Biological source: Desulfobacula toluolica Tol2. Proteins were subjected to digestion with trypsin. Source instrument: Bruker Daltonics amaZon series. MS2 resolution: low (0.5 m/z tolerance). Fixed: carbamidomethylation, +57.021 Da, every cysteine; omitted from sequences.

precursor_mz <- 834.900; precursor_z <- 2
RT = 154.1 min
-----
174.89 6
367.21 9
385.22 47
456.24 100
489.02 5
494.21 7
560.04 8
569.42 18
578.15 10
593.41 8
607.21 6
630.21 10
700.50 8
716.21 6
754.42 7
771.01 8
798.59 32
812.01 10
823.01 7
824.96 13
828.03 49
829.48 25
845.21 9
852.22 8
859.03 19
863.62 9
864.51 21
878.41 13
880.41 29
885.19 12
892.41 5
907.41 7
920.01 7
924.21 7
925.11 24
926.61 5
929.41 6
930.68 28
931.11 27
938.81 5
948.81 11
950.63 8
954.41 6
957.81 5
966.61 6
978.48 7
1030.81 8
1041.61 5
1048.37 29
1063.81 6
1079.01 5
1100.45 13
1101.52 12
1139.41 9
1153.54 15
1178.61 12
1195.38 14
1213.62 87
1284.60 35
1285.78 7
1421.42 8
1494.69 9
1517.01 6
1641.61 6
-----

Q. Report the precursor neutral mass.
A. Result 1667.785 Da; calc: (m/z − 1.00728) × 2.

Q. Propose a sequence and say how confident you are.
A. AEDFDIDYMIAPLR [firm]

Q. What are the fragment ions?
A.
* 385.22 = y(3)
* 456.24 = y(4)
* 569.42 = y(5)
* 700.50 = y(6)
* 863.62 = y(7)
* 978.48 = y(8)
* 578.15 = b(5)
* 1100.45 = b(9)
* 1213.62 = b(10)
* 1284.60 = b(11)
* 1494.69 = b(13)
* 367.21 = y(3)-H2O
* 560.04 = b(5)-H2O
* 1195.38 = b(10)-H2O
* 1101.52 = b(9) 13C
* 1285.78 = b(11) 13C

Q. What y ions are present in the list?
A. y3, y4, y5, y6, y7 and y8.

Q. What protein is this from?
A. Conserved uncharacterized protein (TOL2_C14790, K0NLU7), residues 76 to 89.

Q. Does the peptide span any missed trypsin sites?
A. Zero missed sites.